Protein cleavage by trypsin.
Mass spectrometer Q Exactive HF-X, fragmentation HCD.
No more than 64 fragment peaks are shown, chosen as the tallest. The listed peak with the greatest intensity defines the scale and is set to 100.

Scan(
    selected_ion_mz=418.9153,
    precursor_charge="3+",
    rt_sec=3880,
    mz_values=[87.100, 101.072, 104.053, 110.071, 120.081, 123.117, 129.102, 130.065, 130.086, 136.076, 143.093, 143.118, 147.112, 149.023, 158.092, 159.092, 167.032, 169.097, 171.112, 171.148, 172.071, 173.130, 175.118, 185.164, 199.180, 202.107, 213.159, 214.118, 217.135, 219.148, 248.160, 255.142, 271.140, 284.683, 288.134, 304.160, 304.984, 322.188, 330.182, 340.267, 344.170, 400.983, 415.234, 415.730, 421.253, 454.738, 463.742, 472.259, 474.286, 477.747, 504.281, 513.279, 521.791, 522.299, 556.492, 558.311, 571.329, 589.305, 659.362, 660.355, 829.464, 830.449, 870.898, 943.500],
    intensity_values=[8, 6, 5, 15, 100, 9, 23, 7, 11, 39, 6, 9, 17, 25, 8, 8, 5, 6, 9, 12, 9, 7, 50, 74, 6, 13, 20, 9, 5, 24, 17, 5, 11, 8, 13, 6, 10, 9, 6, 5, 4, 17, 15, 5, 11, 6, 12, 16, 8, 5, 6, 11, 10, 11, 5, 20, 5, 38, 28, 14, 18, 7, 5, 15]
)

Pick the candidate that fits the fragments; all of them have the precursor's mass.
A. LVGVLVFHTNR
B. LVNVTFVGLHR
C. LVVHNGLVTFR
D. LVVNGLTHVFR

Candidate D. Matching b and y ions: 4 for A, 6 for B, 8 for C and 13 for D.

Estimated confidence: confident
Peak annotations:
110.07  imm. H
120.08  imm. F
143.12  int. GL-CO
158.09  y1-NH3
171.11  int. GL
172.07  int. NG
175.12  y1
185.16  a2
213.16  b2
214.12  int. VN
271.14  int. VNG
322.19  y2
330.18  y5^2+
415.23  y7^2+
421.25  y3
463.74  y8-NH3^2+
472.26  y8^2+
513.28  y9-NH3^2+
521.79  y9^2+
558.31  y4
571.33  y10^2+
659.36  y5
829.46  y7
943.50  y8